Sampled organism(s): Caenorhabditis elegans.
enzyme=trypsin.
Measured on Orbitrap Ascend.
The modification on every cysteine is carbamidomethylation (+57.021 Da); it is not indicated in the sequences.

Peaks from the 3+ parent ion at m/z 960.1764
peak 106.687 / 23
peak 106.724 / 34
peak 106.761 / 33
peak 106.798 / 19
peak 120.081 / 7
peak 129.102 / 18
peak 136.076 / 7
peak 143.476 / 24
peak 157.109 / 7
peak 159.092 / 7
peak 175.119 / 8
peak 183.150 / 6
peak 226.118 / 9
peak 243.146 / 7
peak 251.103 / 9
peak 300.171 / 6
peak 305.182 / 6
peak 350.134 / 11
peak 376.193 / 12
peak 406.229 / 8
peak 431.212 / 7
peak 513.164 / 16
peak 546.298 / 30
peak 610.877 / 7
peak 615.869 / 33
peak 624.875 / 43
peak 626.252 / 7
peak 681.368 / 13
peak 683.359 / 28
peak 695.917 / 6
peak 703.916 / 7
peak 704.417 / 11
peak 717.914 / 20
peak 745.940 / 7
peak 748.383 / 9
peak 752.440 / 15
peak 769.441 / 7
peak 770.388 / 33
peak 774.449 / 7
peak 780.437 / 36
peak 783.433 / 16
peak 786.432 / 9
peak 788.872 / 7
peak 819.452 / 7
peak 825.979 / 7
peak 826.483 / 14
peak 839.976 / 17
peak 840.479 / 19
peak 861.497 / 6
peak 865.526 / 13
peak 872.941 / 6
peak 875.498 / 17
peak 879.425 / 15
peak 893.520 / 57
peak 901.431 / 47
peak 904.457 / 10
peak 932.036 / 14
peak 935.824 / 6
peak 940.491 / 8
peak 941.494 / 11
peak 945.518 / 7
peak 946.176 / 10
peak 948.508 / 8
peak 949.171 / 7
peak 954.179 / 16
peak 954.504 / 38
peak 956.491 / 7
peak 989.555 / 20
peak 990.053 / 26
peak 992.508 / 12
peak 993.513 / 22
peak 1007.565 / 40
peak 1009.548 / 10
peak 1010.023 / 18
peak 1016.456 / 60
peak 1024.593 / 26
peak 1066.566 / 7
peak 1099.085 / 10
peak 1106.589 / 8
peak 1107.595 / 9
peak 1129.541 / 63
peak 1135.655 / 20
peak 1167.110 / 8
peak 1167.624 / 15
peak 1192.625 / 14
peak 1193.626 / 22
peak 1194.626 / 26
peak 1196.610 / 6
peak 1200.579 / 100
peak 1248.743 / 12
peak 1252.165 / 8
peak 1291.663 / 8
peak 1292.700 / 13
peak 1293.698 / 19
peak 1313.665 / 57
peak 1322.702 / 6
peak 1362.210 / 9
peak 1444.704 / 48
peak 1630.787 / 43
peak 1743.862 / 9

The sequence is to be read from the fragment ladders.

Converting the precursor at m/z 960.1764 (3+) to neutral mass gives 2877.507 Da.

y ladder from the C-terminus, baseline water + proton = 19.018:
y1 175.119: +156.101 = R
y3 376.193: +201.074 = a gap (could be N + S, in either order)
y5 546.298: +170.105 = a gap (could be A + V, or G + L/I, in either order)
y6 683.359: +137.061 = H
y7 770.388: +87.029 = S
y8 901.431: +131.043 = M
y9 1016.456: +115.025 = D
y10 1129.541: +113.085 = L/I
y11 1200.579: +71.038 = A
y12 1313.665: +113.086 = L/I
y13 1444.704: +131.039 = M
y14 1630.787: +186.083 = W
y15 1743.862: +113.075 = L/I
Intact peptide (MH+) less the final y ion: 1134.65 = an unresolved gap

b ions: N-terminus first, starting mass one proton (1.007):
b ion 681.368: +680.361 = an unresolved gap
b ion 780.437: +99.069 = V
b ion 893.520: +113.083 = L/I
b ion 1007.565: +114.045 = N
b ion 1135.655: +128.090 = K
b ion 1248.743: +113.088 = L/I

Reading, N- to C-terminus: (680.361 Da)VLNKLWMLALDMSH(170.105 Da)(201.074 Da)R (unresolved stretches are given as masses). Mass does not tell L from I, so L stands for either.

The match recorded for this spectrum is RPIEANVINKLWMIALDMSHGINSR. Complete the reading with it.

680.361: RPIEAN, 680.361 by calculation
170.105: GI, 170.106 by calculation
201.074: NS, 201.075 by calculation
Its calculated mass is 2877.511 Da, and the precursor gives 2877.507.

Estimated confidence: 0.99
Fragment assignments: y1-H2O (157.109); immonium W (159.092); y1 (175.119); internal-NK (243.146); internal-LW (300.171); y3 (376.193); internal-LWM (431.212); y5 (546.298); b11-H2O²⁺ (615.869); b11²⁺ (624.875); b6 (681.368); y6 (683.359); b12²⁺ (717.914); a7 (752.440); y7 (770.388); b7 (780.437); b13²⁺ (783.433); b14²⁺ (839.976); b14²⁺ 13C (840.479); a8 (865.526); b15²⁺ (875.498); b8 (893.520); y8 (901.431); b16²⁺ (932.036); p-H2O³⁺ (954.179); p-NH3³⁺ (954.504); b17²⁺ (989.555); b17²⁺ 13C (990.053); y17²⁺ (993.513); b9 (1007.565); y9 (1016.456); y10 (1129.541); b10 (1135.655); b20²⁺ (1167.110); y11 (1200.579); b11 (1248.743); b22²⁺ (1252.165); y12 (1313.665); y13 (1444.704); y14 (1630.787); y15 (1743.862)